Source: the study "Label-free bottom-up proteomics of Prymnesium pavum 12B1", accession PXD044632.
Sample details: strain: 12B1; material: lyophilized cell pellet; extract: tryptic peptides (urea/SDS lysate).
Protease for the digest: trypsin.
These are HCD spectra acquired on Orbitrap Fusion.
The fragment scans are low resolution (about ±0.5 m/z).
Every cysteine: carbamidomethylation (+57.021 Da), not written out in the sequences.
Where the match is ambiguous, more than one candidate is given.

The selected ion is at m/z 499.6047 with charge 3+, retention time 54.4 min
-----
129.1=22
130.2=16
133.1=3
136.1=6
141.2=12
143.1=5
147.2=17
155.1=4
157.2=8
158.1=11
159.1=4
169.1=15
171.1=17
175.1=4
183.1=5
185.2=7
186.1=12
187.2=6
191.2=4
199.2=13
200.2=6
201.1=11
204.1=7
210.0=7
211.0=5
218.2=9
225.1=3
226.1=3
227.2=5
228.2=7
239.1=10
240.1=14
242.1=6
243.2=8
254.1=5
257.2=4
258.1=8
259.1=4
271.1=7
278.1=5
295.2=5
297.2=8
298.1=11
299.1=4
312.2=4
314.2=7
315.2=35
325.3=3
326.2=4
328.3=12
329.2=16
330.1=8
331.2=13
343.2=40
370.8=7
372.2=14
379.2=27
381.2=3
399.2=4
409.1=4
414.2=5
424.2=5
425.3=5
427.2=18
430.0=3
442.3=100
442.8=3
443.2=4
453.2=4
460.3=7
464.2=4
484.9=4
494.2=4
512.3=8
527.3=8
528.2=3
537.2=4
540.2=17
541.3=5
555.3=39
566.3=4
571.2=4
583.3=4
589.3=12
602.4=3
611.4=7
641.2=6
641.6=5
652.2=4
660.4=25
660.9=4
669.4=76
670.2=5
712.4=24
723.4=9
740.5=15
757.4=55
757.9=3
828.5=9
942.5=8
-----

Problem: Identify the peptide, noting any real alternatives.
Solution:
1) RADVINAPAEELAK, probability 99%

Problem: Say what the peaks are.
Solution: b4 at 442.3, b6 at 669.4, y7 at 757.4, b3 at 343.2, b5 at 555.3, a3 at 315.2, y7++ at 379.2, y6 at 660.4, a1 or y1-H2O at 129.1, y1 at 147.2, b7 at 740.5, y3 at 331.2, y5 at 589.3, y2-NH3 at 201.1, b7-NH3 at 723.4, y2 at 218.2, y8 at 828.5, y9 at 942.5, b2 at 228.2, y4 at 460.3, b6 isotope at 670.2, b4-H2O at 424.2

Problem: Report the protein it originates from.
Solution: glutamate synthase (ferredoxin) (AB1Y20_015122, A0AB34JWX6), residues 591 to 604.

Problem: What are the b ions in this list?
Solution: b2, b3, b4, b5, b6 and b7.

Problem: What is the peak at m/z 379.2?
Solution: Identity of m/z 379.2: y7++ - the last 7 residues (PAEELAK), charge 2+.